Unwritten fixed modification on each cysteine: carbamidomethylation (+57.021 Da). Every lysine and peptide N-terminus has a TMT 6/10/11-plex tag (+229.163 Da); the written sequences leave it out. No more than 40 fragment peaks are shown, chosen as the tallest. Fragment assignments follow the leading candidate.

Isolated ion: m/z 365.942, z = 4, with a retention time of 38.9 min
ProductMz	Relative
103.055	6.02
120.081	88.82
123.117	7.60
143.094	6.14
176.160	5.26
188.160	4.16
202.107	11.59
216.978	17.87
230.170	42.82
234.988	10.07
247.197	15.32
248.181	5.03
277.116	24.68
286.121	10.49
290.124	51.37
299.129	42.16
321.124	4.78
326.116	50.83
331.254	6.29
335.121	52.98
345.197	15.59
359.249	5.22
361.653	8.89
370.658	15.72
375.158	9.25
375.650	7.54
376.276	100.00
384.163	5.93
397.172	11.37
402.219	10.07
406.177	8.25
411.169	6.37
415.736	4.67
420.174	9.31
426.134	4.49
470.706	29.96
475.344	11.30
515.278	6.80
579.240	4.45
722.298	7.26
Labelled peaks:
120.081 → F immonium
230.170 → tag ion
345.197 → b1
359.249 → y1-17
376.276 → y1
402.219 → b2
475.344 → y2
Assignment: DGGGDVAFVK and a calcium ion in place of two protons (+37.947 Da), position not fixed by the fragments 40%
Neutral mass: 1459.739 Da

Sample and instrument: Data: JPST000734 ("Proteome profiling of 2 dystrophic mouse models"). The sample was sourced from Mus musculus. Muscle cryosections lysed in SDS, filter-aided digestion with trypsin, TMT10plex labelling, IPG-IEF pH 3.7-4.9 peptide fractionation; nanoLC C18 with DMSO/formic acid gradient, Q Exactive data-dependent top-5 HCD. Sample details: strain: C57BL/6 background; material: tibialis anterior muscle; health: mixed: healthy and Duchenne muscular dystrophy models; time: 80 weeks of age; multiplexed genotypes: wild type, mdx, mdx52 (3 mice each); fraction: IEF fraction 22. enzyme=trypsin. Fragmentation: HCD; instrument: Q Exactive.